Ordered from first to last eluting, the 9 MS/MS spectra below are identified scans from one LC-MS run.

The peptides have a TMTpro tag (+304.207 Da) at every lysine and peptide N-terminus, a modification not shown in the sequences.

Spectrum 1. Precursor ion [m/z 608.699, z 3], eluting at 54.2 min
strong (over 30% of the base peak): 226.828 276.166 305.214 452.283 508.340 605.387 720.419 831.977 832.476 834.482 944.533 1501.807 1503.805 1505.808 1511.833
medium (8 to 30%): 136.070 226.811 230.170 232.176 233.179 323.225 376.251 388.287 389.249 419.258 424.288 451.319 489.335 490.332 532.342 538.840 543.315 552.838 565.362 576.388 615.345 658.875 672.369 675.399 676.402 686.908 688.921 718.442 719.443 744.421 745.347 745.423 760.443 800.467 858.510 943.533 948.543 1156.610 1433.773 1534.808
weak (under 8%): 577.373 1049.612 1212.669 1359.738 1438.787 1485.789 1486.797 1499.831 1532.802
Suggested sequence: FYGKPDGK
Confidence: high, 99%
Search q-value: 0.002 | Precursor neutral mass: 1823.075 Da | Order not shown by the fragments: P5-D6
Annotated peaks: intact tag 305.214 | a1 424.288 | y1 451.319 | b1 452.283 | y2-H2O 490.332 | y2 508.340 | b4 2+ 552.838 | b2 615.345 | b6 2+ 658.875 | b3 672.369 | y7 2+ 686.908 | y4 720.419

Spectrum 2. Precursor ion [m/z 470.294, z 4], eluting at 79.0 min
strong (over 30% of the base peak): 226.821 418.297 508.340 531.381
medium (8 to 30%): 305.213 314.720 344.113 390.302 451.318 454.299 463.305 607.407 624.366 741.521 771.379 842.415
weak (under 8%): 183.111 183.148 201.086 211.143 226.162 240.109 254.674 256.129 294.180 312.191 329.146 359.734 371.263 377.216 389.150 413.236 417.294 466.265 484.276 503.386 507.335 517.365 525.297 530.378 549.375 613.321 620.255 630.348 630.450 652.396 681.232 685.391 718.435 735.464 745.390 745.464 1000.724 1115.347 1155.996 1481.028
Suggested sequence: LIPLTTAEQVGK
Confidence: high, 99%
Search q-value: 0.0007 | Precursor neutral mass: 1877.147 Da | Order not shown by the fragments: P3-L4, T5-E8
Annotated peaks: int(IP-CO) 183.148 | int(AE) 201.086 | int(IP) 211.143 | y1 2+ 226.162 | y2 2+ 254.674 | int(PLT-H2O) 294.180 | intact tag 305.213 | int(PLT) 312.191 | int(AEQ) 329.146 | a1 390.302 | int(PLTT) 413.236 | b1 418.297 | y1 451.318 | int(PLTTA) 484.276 | a2 503.386 | y2 508.340 | b2 531.381 | y3 607.407 | int(PLTTAE) 613.321 | y4-NH3 718.435 | y4 735.464 | b4 741.521

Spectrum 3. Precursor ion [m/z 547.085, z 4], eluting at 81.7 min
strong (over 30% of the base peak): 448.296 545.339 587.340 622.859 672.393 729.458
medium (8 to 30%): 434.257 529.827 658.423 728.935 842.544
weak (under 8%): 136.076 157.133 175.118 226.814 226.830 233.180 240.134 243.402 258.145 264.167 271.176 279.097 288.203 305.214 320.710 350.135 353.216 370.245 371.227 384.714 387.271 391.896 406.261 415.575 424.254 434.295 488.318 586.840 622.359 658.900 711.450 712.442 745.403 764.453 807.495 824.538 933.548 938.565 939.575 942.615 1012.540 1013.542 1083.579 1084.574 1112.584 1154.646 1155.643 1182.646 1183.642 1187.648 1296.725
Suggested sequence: TGKYDAVIALGTVIR
Confidence: high, 99%
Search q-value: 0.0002 | Precursor neutral mass: 2184.311 Da | Order not shown by the fragments: G2-K3
Annotated peaks: imm Y 136.076 | y1 175.118 | int(GTV-H2O) 240.134 | int(GTV) 258.145 | y5-H2O 2+ 264.167 | y2-NH3 271.176 | int(YD) 279.097 | y2 288.203 | intact tag 305.214 | y6-H2O 2+ 320.710 | int(YDA) 350.135 | y3-NH3 370.245 | int(LGTV) 371.227 | y3 387.271 | b1 406.261 | b3 2+ 448.296 | y4 488.318 | b4 2+ 529.827 | y5 545.339 | b5 2+ 587.340 | b6 2+ 622.859 | y6 658.423 | b7 2+ 672.393 | y7-H2O 711.450 | b8 2+ 728.935 | y7 729.458 | b9 2+ 764.453 | y8-H2O 824.538 | y8 842.544

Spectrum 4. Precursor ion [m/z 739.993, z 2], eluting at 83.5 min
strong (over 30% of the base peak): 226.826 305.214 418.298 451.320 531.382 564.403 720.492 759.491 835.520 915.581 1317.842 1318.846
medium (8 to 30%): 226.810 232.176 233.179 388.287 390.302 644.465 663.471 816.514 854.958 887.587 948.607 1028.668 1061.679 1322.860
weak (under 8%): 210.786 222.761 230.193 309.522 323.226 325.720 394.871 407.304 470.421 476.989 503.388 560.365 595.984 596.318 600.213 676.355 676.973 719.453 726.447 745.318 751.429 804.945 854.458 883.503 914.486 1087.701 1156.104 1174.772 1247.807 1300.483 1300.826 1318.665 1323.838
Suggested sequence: LIIDGVLK
Confidence: high, 99%
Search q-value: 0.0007 | Precursor neutral mass: 1477.971 Da | Order not shown by the fragments: none
Annotated peaks: intact tag 305.214 | a1 390.302 | b1 418.298 | y1 451.320 | a2 503.388 | b2 531.382 | y2 564.403 | b3 644.465 | y3 663.471 | y4 720.492 | b4 759.491 | b5 816.514 | y5 835.520 | a6 887.587 | b6 915.581 | y6 948.607 | b7 1028.668 | y7 1061.679

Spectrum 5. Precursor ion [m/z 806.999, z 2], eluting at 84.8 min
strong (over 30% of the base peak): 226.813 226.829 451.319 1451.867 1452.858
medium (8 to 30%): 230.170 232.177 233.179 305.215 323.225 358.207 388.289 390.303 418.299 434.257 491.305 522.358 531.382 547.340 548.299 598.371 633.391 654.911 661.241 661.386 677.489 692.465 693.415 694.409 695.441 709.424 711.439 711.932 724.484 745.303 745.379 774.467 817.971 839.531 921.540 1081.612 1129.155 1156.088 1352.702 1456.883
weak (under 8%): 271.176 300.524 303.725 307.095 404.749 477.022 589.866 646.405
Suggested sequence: ENILFGLAK
Confidence: high, 99%
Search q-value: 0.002 | Precursor neutral mass: 1611.983 Da | Order not shown by the fragments: G6-L7
Annotated peaks: intact tag 305.215 | b1 434.257 | y1 451.319 | y2 522.358 | b2 548.299 | a3 633.391 | b3 661.386 | y4 692.465 | b4 774.467 | y5 839.531 | b5 921.540

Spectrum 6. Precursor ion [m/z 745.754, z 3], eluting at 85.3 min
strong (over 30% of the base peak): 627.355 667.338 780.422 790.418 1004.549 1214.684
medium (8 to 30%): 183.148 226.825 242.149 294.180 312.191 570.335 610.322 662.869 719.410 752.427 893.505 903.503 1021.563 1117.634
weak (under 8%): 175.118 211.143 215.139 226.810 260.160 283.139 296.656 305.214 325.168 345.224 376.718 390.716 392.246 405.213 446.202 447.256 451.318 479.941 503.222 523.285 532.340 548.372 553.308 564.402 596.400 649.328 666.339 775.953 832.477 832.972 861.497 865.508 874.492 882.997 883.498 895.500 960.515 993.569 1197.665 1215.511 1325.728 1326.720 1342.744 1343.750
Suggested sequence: SMSGIIQPLTIYGPQGIR
Confidence: high, 99%
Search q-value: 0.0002 | Precursor neutral mass: 2234.240 Da | Order not shown by the fragments: P14-Q15, G16-I17
Annotated peaks: y1 175.118 | int(PL-CO) 183.148 | int(PL) 211.143 | int(LT) 215.139 | int(IQ) 242.149 | int(GPQ) 283.139 | int(PLT-H2O) 294.180 | intact tag 305.214 | int(PLT) 312.191 | y3 345.224 | b1 392.246 | int(YGPQ) 446.202 | b2 523.285 | y5-NH3 553.308 | y5 570.335 | b3 610.322 | y6 627.355 | b4-H2O 649.328 | y12-H2O 2+ 662.869 | b4 667.338 | y13-H2O 2+ 719.410 | a5 752.427 | y14-H2O 2+ 775.953 | b5 780.422 | y7 790.418 | a6 865.508 | b6 893.505 | y8 903.503 | a7 993.569 | y9 1004.549 | b7 1021.563 | y10 1117.634 | y11-NH3 1197.665 | y11 1214.684 | y12-NH3 1325.728 | y12 1342.744 | y12 isotope 1343.750

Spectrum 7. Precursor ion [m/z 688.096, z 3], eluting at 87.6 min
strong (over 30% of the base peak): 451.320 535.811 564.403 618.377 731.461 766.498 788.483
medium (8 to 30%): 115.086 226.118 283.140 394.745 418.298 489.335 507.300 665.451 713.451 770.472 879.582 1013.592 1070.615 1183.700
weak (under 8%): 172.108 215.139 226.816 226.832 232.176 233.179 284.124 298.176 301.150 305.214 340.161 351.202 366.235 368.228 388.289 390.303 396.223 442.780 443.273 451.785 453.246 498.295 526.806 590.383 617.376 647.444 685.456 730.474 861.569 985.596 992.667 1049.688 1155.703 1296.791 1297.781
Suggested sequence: LAELGPQGLITTLK
Confidence: high, 99%
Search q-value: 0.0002 | Precursor neutral mass: 2061.266 Da | Order not shown by the fragments: P6-Q7
Annotated peaks: int(IT) 215.139 | int(PQ) 226.118 | int(GPQ) 283.140 | intact tag 305.214 | int(GPQG) 340.161 | a1 390.303 | int(LGPQ) 396.223 | b1 418.298 | y1 451.320 | b2 489.335 | y2 564.403 | a3 590.383 | b3 618.377 | y3-H2O 647.444 | y3 665.451 | b4-H2O 713.451 | b4 731.461 | y4 766.498 | b5-H2O 770.472 | b5 788.483 | y5-H2O 861.569 | y5 879.582 | a7 985.596 | y6 992.667 | b7 1013.592 | y7 1049.688 | b8 1070.615 | a9 1155.703 | b9 1183.700 | b10 1296.791

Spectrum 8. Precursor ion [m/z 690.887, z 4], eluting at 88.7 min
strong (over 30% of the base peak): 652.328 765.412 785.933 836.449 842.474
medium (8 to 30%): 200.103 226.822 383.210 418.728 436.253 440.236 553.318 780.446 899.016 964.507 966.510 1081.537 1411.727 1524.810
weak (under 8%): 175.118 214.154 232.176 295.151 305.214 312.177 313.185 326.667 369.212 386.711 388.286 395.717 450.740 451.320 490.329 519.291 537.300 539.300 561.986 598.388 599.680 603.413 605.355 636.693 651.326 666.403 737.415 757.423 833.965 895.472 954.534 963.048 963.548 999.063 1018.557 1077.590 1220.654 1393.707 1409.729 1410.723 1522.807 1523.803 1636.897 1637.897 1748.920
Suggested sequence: MTDIAQLLGKDADNLLQHR
Confidence: high, 99%
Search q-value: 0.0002 | Precursor neutral mass: 2759.519 Da | Order not shown by the fragments: none
Annotated peaks: y1 175.118 | int(AQ) 200.103 | y2-NH3 295.151 | intact tag 305.214 | y2 312.177 | int(IAQ) 313.185 | b1 436.253 | y3 440.236 | int(GK) 490.329 | b2-H2O 519.291 | b2 537.300 | y4 553.318 | y12 3+ 561.986 | y13 3+ 599.680 | int(LGK) 603.413 | int(GKD) 605.355 | b3 652.328 | y5 666.403 | a4 737.415 | y10 2+ 757.423 | b4 765.412 | y6 780.446 | y11 2+ 785.933 | y12-NH3 2+ 833.965 | b5 836.449 | y12 2+ 842.474 | y7 895.472 | y13 2+ 899.016 | y14-NH3 2+ 954.534 | y14 2+ 963.048 | y14 2+ isotope 963.548 | b6 964.507 | y8 966.510 | b7 1077.590 | y9 1081.537

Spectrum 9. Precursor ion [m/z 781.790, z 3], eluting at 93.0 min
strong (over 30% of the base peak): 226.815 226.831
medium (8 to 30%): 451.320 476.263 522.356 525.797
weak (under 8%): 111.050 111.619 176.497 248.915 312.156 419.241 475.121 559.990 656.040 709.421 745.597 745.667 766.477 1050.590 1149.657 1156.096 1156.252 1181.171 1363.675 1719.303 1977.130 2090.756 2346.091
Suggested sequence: YQIQNVVLDTVMLAK
Confidence: fairly high, 90%
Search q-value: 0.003 | Precursor neutral mass: 2342.348 Da | Order not shown by the fragments: Y1-I3, Q4-V6, L8-V11, M12-L13
Annotated peaks: y1 451.320 | y2 522.356 | b3 709.421 | y4 766.477 | b6 1050.590 | b7 1149.657

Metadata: The proteins were cleaved with trypsin. Spectra were acquired on Orbitrap Fusion Lumos.